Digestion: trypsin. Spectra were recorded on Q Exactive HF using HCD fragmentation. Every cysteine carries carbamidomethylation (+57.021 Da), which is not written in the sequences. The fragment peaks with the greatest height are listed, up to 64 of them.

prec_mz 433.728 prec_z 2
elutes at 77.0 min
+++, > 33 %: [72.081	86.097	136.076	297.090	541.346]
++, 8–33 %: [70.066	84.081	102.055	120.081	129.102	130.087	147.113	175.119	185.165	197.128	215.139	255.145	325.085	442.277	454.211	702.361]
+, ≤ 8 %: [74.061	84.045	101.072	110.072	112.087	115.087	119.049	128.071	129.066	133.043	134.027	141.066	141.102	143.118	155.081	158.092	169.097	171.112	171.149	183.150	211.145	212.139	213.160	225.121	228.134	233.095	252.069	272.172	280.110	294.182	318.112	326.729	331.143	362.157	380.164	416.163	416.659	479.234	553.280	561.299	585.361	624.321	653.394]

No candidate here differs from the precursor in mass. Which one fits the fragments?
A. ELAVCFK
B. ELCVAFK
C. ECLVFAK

ELAVCFK, choice A. Ion types: b and y; matched: 5 for A, 3 for B and 1 for C.

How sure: 99%
Identified fragments: 72.08: imm V, 84.05: imm E-H2O, 84.08: imm K-NH3, 86.10: imm L/I, 102.06: a1, 120.08: imm F, 129.10: y1-H2O, 130.09: y1-NH3, 133.04: imm C(cam), 147.11: y1, 215.14: a2, 225.12: b2-H2O, 294.18: y2, 331.14: AVC internal, 454.21: y3, 553.28: y4, 624.32: y5